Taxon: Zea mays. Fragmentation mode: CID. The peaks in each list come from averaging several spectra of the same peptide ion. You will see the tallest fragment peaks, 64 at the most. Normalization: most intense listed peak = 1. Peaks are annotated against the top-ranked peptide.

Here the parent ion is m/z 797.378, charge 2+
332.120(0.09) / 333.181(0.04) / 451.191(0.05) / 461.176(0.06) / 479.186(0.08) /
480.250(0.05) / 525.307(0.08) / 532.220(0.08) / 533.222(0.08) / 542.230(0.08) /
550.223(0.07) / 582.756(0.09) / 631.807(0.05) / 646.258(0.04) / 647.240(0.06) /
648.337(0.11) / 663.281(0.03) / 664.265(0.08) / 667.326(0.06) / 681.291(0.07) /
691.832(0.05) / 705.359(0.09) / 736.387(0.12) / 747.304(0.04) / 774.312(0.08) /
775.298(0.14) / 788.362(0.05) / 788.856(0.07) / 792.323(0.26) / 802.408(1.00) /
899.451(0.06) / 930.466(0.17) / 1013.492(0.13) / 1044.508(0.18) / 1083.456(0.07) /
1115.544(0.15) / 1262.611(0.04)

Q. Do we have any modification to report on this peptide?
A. Negative.

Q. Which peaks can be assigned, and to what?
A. b3 (332.120), y3 (333.181), a4 (451.191), b4-H2O (461.176), b4 (479.186), y4 (480.250), b5-H2O (532.220), b5 (550.223), y12++ (631.807), b6-H2O (646.258), b6-NH3 (647.240), y6 (648.337), b6 (664.265), y13++ (667.326), y7 (705.359), b7-H2O (774.312), b7-NH3 (775.298), precursor-H2O++ (788.362), precursor-NH3++ (788.856), b7 (792.323), y8 (802.408), y9 (930.466), y10 (1044.508), y11 (1115.544), y12 (1262.611)

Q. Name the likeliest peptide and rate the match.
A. EMAFANQPGPAFASR (very high)

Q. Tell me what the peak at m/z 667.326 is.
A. Ion y13++ is the peak at m/z 667.326: the last 13 residues (AFANQPGPAFASR), charge 2+.

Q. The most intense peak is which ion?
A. Peak at m/z 802.408, assigned y8: the last 8 residues (PGPAFASR), charge 1+.